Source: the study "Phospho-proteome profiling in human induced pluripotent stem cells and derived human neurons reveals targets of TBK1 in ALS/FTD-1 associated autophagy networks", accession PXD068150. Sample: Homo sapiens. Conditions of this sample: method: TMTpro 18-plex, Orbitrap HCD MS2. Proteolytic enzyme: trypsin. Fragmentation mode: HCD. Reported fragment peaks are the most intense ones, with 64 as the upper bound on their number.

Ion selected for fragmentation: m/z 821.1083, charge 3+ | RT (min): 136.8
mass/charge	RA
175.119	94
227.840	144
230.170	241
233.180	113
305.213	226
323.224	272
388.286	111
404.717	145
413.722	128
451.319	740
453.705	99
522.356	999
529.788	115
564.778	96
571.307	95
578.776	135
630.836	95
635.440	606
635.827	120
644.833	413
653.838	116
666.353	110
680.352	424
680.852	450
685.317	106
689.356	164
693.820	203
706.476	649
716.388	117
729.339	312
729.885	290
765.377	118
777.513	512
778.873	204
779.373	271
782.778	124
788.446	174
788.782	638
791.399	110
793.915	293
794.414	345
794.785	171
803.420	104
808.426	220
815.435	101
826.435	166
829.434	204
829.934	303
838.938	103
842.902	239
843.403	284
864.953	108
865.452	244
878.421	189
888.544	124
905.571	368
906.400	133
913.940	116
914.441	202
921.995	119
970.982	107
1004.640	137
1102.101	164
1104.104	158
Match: (+304.21)-YRS(+79.97)DIHTEAVQAALAK(+304.21) 99%
Chemical formula: C93[13C]14H176N25[15N]4O34P
Calculated monoisotopic mass: 2460.3023 Da
Share of listed intensity explained: 70%
Bonds covered: 10 of 15
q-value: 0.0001
Protein: Disco-interacting protein 2 homolog B (DIP2B, Q9P265)
Position in protein: 98-113
Species: Homo sapiens
Measured neutral mass: 2460.303 Da
Peak annotations: intact tag at 305.213, b4-H3PO4^2+ at 404.717, y1 at 451.319, b4^2+ at 453.705, y2 at 522.356, b6-H3PO4^2+ at 529.788, b6^2+ at 578.776, y3 at 635.440, b8-H3PO4^2+ at 644.833, b9-H3PO4^2+ at 680.352, b9-H3PO4^2+ isotope at 680.852, b8^2+ at 693.820, y4 at 706.476, b9^2+ at 729.339, b10-H3PO4^2+ at 729.885, y5 at 777.513, b10^2+ at 778.873, b10^2+ isotope at 779.373, p-H3PO4^3+ at 788.446, b11-H3PO4^2+ at 793.915, b11-H3PO4^2+ isotope at 794.414, b4-H3PO4 at 808.426, p-NH3^3+ at 815.435, b12-H3PO4^2+ at 829.434, b12-H3PO4^2+ isotope at 829.934, b11^2+ at 842.902, b11^2+ isotope at 843.403, b13-H3PO4^2+ at 864.953, b12^2+ at 878.421, y6-NH3 at 888.544, y6 at 905.571, b4 at 906.400, b13^2+ at 913.940, b13^2+ isotope at 914.441, y7 at 1004.640